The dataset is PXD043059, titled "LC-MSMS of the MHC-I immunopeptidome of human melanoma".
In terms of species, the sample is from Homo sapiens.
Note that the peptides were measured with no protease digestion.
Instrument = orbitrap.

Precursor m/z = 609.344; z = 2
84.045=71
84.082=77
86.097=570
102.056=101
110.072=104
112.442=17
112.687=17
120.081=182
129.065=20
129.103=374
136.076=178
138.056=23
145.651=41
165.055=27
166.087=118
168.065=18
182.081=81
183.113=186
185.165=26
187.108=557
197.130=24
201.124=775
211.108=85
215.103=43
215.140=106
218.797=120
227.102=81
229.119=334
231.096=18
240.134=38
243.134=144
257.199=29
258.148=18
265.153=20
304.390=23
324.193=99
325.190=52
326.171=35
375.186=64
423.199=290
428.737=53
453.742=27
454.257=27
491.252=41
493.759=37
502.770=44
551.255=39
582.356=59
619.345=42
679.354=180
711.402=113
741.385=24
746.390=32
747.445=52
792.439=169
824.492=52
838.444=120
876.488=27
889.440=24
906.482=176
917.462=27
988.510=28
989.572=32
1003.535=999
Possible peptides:
1. EVIEKKPEVF (prob. 99%)
PTMs: none | Elemental formula: C57H92N12O17 | Monoisotopic mass: 1216.6703 Da | Explained intensity: 36% | Bonds covered: 8 of 9 | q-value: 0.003 | Source protein: Phosphatidate phosphatase LPIN3 (LPIN3, Q9BQK8) | Residues: 732-741 | Order taken from the database: E1-V2
Assigned peaks:
m/z 166.087: y1
m/z 265.153: y2
m/z 491.252: y4
m/z 619.345: y5
m/z 747.445: y6
m/z 876.488: y7
m/z 989.572: y8
m/z 229.119: b2
m/z 824.492: b7
m/z 211.108: b2-H2O
m/z 324.193: b3-H2O
m/z 102.056: a1
m/z 201.124: a2
m/z 326.171: int(PEV)
m/z 84.045: imm. E-H2O
m/z 84.082: imm. K-NH3
m/z 86.097: imm. L/I
m/z 120.081: imm. F